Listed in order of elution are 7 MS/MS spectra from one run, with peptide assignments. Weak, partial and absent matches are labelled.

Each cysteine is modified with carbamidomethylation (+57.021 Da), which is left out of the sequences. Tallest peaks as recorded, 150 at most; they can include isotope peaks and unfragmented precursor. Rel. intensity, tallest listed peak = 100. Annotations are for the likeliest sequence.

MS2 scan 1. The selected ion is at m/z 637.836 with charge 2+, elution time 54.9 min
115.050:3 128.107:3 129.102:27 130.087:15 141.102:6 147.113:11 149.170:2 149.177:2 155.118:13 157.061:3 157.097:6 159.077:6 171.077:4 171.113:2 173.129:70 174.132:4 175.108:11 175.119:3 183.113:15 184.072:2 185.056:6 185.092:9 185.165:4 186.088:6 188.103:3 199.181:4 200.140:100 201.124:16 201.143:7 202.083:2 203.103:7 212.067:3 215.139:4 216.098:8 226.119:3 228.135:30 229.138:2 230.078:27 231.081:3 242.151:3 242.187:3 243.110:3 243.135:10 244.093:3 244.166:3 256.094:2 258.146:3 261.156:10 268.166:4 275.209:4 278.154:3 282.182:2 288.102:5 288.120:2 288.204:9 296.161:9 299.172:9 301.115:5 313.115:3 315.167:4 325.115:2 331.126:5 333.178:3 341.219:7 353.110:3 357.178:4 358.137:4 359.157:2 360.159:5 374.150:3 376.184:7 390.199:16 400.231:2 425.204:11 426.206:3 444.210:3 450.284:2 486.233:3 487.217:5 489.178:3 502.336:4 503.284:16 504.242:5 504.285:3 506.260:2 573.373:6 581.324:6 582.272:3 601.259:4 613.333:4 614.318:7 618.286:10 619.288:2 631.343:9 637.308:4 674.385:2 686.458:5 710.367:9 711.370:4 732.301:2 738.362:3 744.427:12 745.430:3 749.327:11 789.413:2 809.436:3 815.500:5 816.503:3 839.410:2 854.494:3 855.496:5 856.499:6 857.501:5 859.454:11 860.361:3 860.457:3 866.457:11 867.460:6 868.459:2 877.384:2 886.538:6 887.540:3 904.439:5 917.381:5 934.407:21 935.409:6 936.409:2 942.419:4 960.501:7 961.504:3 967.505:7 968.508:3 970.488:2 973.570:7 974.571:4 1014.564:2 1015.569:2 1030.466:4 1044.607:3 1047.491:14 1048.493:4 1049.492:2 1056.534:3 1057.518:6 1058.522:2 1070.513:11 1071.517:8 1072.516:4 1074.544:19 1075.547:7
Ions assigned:
129.10	y1-H2O
130.09	y1-NH3
147.11	y1
173.13	a2
174.13	a2+i
183.11	b2-H2O
201.12	b2
244.09	internal GGE
258.15	y2-H2O
299.17	internal QLG
313.12	internal NTD-H2O
315.17	b3
331.13	internal NTD
333.18	y3
357.18	internal DIQ
390.20	y4
444.21	internal NTDI
503.28	y5
504.29	y5+i
613.33	y6-H2O
614.32	y6-NH3
631.34	y6
744.43	y7
745.43	y7+i
859.45	y8
860.46	y8+i
960.50	y9
961.50	y9+i
1056.53	y10-H2O
1057.52	y10-NH3
1058.52	y10-NH3+i
1074.54	y10
1075.55	y10+i
Peptide: TVNTDIQLGGEK
Estimated confidence: 99%
Could also be: none in contention
Modifications: none
Bond coverage: 9 of 11
Observed mass: 1273.657 Da
Probably mixed in: NILGQMNQDNK (2+), giving b2 228.14, y2 261.16, b3 341.22, y3 376.18, y4 504.24, y5 618.29, y6 749.33, y7 877.38, y8 934.41, y9 1047.49

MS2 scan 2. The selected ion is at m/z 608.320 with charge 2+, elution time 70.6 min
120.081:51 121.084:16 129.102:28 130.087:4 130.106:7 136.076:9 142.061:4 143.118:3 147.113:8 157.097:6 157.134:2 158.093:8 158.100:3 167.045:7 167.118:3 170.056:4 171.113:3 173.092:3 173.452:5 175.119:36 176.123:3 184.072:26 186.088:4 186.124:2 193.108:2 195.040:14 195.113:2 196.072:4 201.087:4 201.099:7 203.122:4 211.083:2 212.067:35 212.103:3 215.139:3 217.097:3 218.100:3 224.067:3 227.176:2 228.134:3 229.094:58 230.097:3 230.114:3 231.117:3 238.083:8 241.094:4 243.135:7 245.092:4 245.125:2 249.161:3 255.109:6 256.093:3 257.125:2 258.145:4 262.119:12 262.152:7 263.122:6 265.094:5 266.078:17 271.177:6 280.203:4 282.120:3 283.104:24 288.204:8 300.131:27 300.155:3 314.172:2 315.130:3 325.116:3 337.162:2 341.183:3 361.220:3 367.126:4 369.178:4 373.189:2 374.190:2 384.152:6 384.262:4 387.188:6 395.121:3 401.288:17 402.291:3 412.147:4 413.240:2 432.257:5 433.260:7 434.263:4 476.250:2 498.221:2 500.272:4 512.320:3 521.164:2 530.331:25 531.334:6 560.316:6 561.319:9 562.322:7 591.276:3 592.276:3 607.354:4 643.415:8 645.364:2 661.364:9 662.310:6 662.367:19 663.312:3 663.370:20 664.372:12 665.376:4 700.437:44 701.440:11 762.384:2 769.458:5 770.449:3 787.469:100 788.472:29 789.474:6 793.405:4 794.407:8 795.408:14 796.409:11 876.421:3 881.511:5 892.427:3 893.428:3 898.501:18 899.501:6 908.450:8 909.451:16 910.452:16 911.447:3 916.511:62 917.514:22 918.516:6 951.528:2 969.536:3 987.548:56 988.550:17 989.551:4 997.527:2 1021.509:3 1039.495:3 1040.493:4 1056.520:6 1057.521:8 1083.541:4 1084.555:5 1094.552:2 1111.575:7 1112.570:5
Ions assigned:
143.12	internal GI-CO
158.09	y1-NH3
171.11	internal GI
173.09	internal AE-CO
175.12	y1
176.12	y1+i
186.09	internal NA
201.09	internal AE
201.10	a2
211.08	b2-H2O
212.07	b2-NH3
215.14	internal IE-CO
227.18	internal LL
229.09	b2
230.10	b2+i
243.14	internal IE
258.15	internal SGI
271.18	y2-NH3
282.12	b3-H2O
283.10	b3-NH3
288.20	y2
300.13	b3
300.16	internal GIE
315.13	internal NAE
384.26	y3-NH3
387.19	internal ESGI
401.29	y3
402.29	y3+i
412.15	b4-NH3
413.24	internal GIEL
512.32	y4-H2O
530.33	y4
531.33	y4+i
643.42	y5
700.44	y6
701.44	y6+i
769.46	y7-H2O
770.45	y7-NH3
787.47	y7
788.47	y7+i
789.47	y7+2i
898.50	y8-H2O
899.50	y8-H2O+i
916.51	y8
917.51	y8+i
918.52	y8+2i
969.54	y9-H2O
987.55	y9
988.55	y9+i
989.55	y9+2i
Peptide: NNAESGIELLR
Estimated confidence: 99%
Could also be: none in contention
Modifications: none
Bond coverage: 9 of 10
Observed mass: 1214.625 Da

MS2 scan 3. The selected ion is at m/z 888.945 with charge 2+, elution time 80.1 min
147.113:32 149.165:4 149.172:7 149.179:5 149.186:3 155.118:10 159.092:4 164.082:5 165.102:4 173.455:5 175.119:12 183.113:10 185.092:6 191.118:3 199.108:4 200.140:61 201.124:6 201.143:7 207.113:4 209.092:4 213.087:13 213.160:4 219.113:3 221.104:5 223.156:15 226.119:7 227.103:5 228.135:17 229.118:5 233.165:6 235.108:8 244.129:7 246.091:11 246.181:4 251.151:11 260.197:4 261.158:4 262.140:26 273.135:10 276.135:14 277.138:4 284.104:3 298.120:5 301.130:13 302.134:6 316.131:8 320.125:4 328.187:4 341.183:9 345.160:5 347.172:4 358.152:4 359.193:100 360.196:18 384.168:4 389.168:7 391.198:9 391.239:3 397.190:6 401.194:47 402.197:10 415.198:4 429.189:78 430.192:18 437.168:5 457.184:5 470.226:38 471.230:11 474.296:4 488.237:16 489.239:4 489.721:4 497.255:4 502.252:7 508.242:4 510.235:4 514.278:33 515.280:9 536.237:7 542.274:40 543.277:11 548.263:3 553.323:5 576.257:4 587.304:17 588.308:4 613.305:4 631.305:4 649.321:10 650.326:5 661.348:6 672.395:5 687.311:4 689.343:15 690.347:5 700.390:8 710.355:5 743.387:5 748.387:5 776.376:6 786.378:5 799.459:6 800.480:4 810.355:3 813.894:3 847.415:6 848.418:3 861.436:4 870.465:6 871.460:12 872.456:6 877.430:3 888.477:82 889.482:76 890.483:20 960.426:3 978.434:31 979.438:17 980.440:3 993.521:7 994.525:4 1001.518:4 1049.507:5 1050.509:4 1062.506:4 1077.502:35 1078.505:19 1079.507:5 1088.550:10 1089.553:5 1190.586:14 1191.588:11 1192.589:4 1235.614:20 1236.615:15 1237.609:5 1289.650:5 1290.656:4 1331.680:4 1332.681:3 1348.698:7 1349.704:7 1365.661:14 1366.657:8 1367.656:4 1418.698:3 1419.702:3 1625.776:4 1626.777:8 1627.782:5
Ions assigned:
147.11	y1
185.09	internal PD-CO
199.11	internal EP-CO
201.12	internal VE-CO
207.11	internal FS-CO
209.09	internal EP-H2O
213.09	internal PD
213.16	internal VI
223.16	internal HI-CO
227.10	internal EP
229.12	internal VE
233.17	internal IF-CO
235.11	internal FS
244.13	y2-H2O
251.15	internal HI
261.16	internal IF
262.14	y2
273.14	internal YH-CO
301.13	internal YH
302.13	internal SDV
328.19	internal DVI
341.18	y3-H2O
358.15	internal GYH
359.19	y3
360.20	y3+i
389.17	internal SSDV
401.19	a4
402.20	a4+i
429.19	b4
430.19	b4+i
437.17	internal FSSD
470.23	y4-H2O
471.23	y4-H2O+i
488.24	y4
489.24	y4+i
489.72	b9²⁺
514.28	a5
515.28	a5+i
542.27	b5
543.28	b5+i
587.30	y5
588.31	y5+i
661.35	a6
689.34	b6
690.35	b6+i
700.39	y6
743.39	y13²⁺
776.38	b7
799.46	y7
960.43	b9-H2O
978.43	b9
979.44	b9+i
980.44	b9+2i
1001.52	y9
1049.51	a10
1050.51	a10+i
1077.50	b10
1078.51	b10+i
1079.51	b10+2i
1088.55	y10
1089.55	y10+i
1190.59	b11
1191.59	b11+i
1192.59	b11+2i
1235.61	y11
1236.62	y11+i
1237.61	y11+2i
1289.65	b12
1290.66	b12+i
1331.68	y12-NH3
1332.68	y12-NH3+i
1348.70	y12
1349.70	y12+i
1418.70	b13
1419.70	b13+i
Peptide: AGYHIFSSDVIVEPDK
Estimated confidence: 35%
Could also be: AGYHIFSSDVLVEPDK - 30%; AGYHLFSSDVLVEPDK - 30%
Observed mass: 1775.875 Da

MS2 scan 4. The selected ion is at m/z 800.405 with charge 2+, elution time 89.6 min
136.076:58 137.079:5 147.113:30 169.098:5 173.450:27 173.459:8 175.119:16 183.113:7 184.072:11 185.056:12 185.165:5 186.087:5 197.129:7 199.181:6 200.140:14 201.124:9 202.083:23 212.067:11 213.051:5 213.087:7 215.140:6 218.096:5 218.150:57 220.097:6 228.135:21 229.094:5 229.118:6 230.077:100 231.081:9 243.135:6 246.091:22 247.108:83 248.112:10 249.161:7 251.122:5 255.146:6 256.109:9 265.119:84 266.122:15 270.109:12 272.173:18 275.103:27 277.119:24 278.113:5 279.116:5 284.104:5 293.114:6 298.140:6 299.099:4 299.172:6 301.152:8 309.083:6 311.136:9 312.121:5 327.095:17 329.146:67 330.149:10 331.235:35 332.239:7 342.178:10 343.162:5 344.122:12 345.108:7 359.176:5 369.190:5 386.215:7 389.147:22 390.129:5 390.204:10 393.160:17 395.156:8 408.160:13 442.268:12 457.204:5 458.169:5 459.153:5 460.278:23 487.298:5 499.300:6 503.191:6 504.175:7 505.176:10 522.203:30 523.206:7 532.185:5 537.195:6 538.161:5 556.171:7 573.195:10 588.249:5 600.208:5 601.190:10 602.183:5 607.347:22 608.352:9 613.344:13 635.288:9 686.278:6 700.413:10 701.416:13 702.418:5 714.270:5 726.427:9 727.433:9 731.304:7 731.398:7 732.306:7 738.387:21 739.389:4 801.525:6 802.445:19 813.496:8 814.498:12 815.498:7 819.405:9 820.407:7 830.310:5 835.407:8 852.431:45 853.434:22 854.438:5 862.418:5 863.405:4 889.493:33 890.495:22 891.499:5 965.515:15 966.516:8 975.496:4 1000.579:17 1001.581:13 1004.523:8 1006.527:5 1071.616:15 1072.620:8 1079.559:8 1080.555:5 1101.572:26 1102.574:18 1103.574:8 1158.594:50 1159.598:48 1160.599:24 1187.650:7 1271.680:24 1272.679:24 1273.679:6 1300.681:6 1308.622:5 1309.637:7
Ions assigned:
136.08	imm. Y
137.08	imm. Y+i
175.12	y1
202.08	a2
212.07	b2-H2O
213.05	b2-NH3
230.08	b2
231.08	b2+i
255.15	y2-NH3
270.11	internal GPD
272.17	y2
301.15	a3
311.14	b3-H2O
312.12	b3-NH3
329.15	b3
330.15	b3+i
342.18	internal NLN
369.19	y3-NH3
386.22	y3
499.30	y4
613.34	y5
726.43	y6
889.49	y7
890.50	y7+i
891.50	y7+2i
1004.52	y8
1101.57	y9
1102.57	y9+i
1103.57	y9+2i
1158.59	y10
1159.60	y10+i
1160.60	y10+2i
1271.68	y11
1272.68	y11+i
1273.68	y11+2i
Peptide: NDVLGPDYLNLNPR
Estimated confidence: 90%
Could also be: none in contention
Modifications: none
Bond coverage: 12 of 13
Observed mass: 1598.795 Da
Probably mixed in: LGQNDAWINVQIAR (2+), giving b3 299.17, y4 487.30, y6 700.41, y7 813.50

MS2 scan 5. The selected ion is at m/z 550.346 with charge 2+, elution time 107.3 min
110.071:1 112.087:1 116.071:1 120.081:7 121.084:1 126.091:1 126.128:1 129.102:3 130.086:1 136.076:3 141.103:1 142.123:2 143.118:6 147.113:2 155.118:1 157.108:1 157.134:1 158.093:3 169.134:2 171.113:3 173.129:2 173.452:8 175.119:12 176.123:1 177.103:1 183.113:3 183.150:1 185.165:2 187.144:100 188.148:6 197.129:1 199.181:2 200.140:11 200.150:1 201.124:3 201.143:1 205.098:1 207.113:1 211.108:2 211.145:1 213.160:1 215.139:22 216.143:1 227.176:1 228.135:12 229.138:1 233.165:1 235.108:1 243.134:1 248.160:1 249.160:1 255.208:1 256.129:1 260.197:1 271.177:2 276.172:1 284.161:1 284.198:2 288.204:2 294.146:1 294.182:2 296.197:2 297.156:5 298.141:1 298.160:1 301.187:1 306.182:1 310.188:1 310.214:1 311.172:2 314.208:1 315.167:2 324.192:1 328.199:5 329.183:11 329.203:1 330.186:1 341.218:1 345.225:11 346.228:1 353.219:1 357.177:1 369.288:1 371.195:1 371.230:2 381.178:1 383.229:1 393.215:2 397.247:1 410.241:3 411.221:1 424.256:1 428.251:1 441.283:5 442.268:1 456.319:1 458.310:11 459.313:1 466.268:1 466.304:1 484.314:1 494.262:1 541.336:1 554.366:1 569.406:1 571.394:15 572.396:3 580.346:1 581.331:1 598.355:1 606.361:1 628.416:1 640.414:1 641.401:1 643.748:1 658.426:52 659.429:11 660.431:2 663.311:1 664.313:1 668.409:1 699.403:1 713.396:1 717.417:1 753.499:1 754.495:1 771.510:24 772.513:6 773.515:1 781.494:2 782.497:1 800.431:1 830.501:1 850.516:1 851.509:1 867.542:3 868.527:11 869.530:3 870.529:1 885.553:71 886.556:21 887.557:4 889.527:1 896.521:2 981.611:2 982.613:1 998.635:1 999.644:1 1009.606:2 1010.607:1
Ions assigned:
112.09	imm. R-NH3
143.12	internal LG-CO
157.11	y1-H2O
158.09	y1-NH3
171.11	internal LG
173.13	internal LS-CO
175.12	y1
176.12	y1+i
183.11	internal LS-H2O
187.14	a2
188.15	a2+i
197.13	b2-H2O
199.18	internal LL-CO
200.14	internal LN-CO
201.12	internal LS
201.14	internal LN-CO+i
215.14	b2
216.14	b2+i
227.18	internal LL
228.14	internal LN
229.14	internal LN+i
271.18	y2-NH3
284.20	internal LLG
288.20	y2
296.20	internal LSL-H2O
297.16	internal NLS-H2O
298.16	internal NLS-H2O+i
301.19	a3
311.17	b3-H2O
314.21	internal LSL
315.17	internal NLS
328.20	y3-NH3
329.18	b3
329.20	y3-NH3+i
330.19	b3+i
341.22	internal LNL
345.23	y3
346.23	y3+i
371.23	internal SLLG
424.26	b4-H2O
428.25	internal LNLS
441.28	y4-NH3
442.27	b4
458.31	y4
459.31	y4+i
541.34	precursor-H2O²⁺
554.37	y5-NH3
571.39	y5
572.40	y5+i
640.41	y6-H2O
641.40	y6-NH3
658.43	y6
659.43	y6+i
660.43	y6+2i
753.50	y7-H2O
771.51	y7
772.51	y7+i
773.52	y7+2i
867.54	y8-H2O
868.53	y8-NH3
869.53	y8-NH3+i
870.53	y8-NH3+2i
885.55	y8
886.56	y8+i
887.56	y8+2i
981.61	y9-NH3
982.61	y9-NH3+i
998.64	y9
999.64	y9+i
Peptide: TLNLSLLGIR
Estimated confidence: 99%
Could also be: none in contention
Modifications: none
Bond coverage: 9 of 9
Observed mass: 1098.677 Da

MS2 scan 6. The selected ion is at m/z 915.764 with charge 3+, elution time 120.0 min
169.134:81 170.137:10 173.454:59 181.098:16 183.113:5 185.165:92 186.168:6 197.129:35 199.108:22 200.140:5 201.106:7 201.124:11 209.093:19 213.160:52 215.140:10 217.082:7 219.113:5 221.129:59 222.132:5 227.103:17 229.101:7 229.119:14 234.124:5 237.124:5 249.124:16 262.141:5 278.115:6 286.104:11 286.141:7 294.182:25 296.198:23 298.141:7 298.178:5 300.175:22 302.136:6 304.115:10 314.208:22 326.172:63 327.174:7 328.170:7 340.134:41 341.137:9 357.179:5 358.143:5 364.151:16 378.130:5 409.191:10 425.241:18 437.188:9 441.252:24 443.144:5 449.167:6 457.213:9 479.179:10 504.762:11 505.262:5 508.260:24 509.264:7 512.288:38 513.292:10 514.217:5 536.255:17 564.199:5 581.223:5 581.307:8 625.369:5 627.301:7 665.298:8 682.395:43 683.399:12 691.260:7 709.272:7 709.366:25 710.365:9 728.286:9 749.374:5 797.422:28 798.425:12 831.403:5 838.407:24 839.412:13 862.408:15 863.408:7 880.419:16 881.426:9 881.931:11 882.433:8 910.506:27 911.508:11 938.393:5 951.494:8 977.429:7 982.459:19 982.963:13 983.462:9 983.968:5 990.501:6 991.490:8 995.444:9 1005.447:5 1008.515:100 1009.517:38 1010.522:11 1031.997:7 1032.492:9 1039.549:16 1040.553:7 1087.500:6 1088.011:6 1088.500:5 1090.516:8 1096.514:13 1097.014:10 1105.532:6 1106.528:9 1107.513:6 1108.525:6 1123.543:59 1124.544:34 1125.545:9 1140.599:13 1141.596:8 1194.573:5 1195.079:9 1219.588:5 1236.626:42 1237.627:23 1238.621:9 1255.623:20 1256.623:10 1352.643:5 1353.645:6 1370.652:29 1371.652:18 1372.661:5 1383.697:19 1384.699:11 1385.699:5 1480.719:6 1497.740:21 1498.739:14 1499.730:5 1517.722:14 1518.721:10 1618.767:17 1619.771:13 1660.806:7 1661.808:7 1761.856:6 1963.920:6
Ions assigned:
199.11	a2
209.09	b2-H2O
227.10	b2
262.14	y2
286.10	internal SDT-H2O
286.14	internal LDG
302.14	internal VSD
304.12	internal SDT
326.17	internal PVE
327.17	internal PVE+i
328.17	internal MPV
340.13	b3-H2O
341.14	b3-H2O+i
358.14	b3
425.24	internal PVEV
437.19	b4-H2O
457.21	internal MPVE
504.76	y8²⁺
505.26	y8²⁺+i
536.26	b5-H2O
581.31	y4
627.30	internal PVEVSD
665.30	b6-H2O
709.37	y5
710.37	y5+i
749.37	y12²⁺
838.41	y6
839.41	y6+i
951.49	y7
982.46	y16²⁺
982.96	y16²⁺+i
983.46	y16²⁺+2i
983.97	y16²⁺+3i
990.50	y8-H2O
991.49	y8-NH3
1008.52	y8
1009.52	y8+i
1010.52	y8+2i
1032.00	y17²⁺
1032.49	y17²⁺+i
1096.51	y18²⁺
1097.01	y18²⁺+i
1105.53	y9-H2O
1123.54	y9
1124.54	y9+i
1125.55	y9+2i
1194.57	y20²⁺
1195.08	y20²⁺+i
1236.63	y10
1237.63	y10+i
1238.62	y10+2i
1383.70	y11
1384.70	y11+i
1385.70	y11+2i
1480.72	y12-NH3
1497.74	y12
1498.74	y12+i
1499.73	y12+2i
1660.81	y13
1661.81	y13+i
1761.86	y14
1963.92	y16
Peptide: EPMPVEVSDTYNFLDGLEQRYDK
Estimated confidence: 99%
Could also be: none in contention
Modifications: none
Bond coverage: 17 of 22
Observed mass: 2744.270 Da

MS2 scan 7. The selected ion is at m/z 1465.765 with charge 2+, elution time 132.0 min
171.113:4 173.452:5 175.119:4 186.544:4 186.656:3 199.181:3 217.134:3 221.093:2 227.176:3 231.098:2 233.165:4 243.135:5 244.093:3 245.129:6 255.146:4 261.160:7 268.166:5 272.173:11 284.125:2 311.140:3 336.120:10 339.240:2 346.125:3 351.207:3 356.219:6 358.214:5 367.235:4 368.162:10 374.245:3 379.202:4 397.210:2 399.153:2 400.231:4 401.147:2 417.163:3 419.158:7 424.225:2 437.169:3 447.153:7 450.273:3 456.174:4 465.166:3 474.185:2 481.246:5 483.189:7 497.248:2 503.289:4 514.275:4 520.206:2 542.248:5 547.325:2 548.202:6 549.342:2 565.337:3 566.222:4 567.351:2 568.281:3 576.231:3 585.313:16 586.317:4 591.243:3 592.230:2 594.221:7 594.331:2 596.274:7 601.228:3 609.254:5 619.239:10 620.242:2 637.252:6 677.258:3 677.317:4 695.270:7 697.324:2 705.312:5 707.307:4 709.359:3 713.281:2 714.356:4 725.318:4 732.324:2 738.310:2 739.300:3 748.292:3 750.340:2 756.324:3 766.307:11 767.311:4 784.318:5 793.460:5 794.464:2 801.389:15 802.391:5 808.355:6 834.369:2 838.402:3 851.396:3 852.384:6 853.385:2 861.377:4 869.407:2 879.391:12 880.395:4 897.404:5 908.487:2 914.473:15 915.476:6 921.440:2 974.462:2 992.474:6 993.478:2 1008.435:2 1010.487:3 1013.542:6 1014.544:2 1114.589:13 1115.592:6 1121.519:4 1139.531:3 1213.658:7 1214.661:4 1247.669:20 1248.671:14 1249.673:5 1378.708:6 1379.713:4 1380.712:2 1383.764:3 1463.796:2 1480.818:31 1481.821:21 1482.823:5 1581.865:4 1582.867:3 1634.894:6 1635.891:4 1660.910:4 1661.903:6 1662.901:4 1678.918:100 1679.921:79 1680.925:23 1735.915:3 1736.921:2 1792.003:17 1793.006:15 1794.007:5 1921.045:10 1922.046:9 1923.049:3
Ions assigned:
171.11	internal GL
175.12	y1
199.18	internal LL-CO
221.09	internal GY
227.18	internal LL
231.10	internal TE
233.17	internal FL-CO
243.14	internal LE
255.15	y2-NH3
261.16	internal FL
268.17	internal PGL
272.17	y2
284.13	b3-H2O
311.14	internal YF
336.12	internal DGY
346.13	internal TED
356.22	internal LLE
367.24	internal PGLV
368.16	internal GYF
374.25	internal FLL
399.15	b4-H2O
400.23	y3
417.16	b4
424.23	internal YFL
456.17	b5-H2O
465.17	internal EDGY
474.19	b5
481.25	internal GYFL
483.19	internal DGYF
497.25	y4-NH3
503.29	internal FLLE
514.28	y4
565.34	internal PTPGLV
567.35	internal PGLVTV
568.28	y5-NH3
585.31	y5
586.32	y5+i
609.25	a6
619.24	b6-H2O
620.24	b6-H2O+i
637.25	b6
697.32	y6-NH3
714.36	y6
756.32	a7
766.31	b7-H2O
767.31	b7-H2O+i
784.32	b7
801.39	y7
802.39	y7+i
869.41	a8
879.39	b8-H2O
880.40	b8-H2O+i
897.40	b8
914.47	y8
915.48	y8+i
992.47	b9-H2O
993.48	b9-H2O+i
1010.49	b9
1013.54	y9
1014.54	y9+i
1114.59	y10
1115.59	y10+i
1121.52	b10-H2O
1139.53	b10
1213.66	y11
1214.66	y11+i
1383.76	y13
1463.80	y14-NH3
1480.82	y14
1481.82	y14+i
1482.82	y14+2i
1581.87	y15
1582.87	y15+i
1660.91	y16-H2O
1661.90	y16-NH3
1662.90	y16-NH3+i
1678.92	y16
1679.92	y16+i
1680.93	y16+2i
1792.00	y17
1793.01	y17+i
1794.01	y17+2i
1921.05	y18
1922.05	y18+i
1923.05	y18+2i
Peptide: ATEDGYFLLELPTPGLVTVLSEANQPR
Estimated confidence: 99%
Could also be: none in contention
Modifications: none
Bond coverage: 22 of 26
Observed mass: 2929.515 Da

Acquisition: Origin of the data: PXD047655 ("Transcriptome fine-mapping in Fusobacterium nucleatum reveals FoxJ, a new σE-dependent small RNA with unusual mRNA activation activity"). Source organism: Fusobacterium nucleatum subsp. nucleatum ATCC 23726. Recorded for this sample: strain: ATCC 23726; material: cells; genome: NZ_CP028109.1. Protein cleavage by trypsin. How were the spectra acquired? On Orbitrap Fusion, using HCD.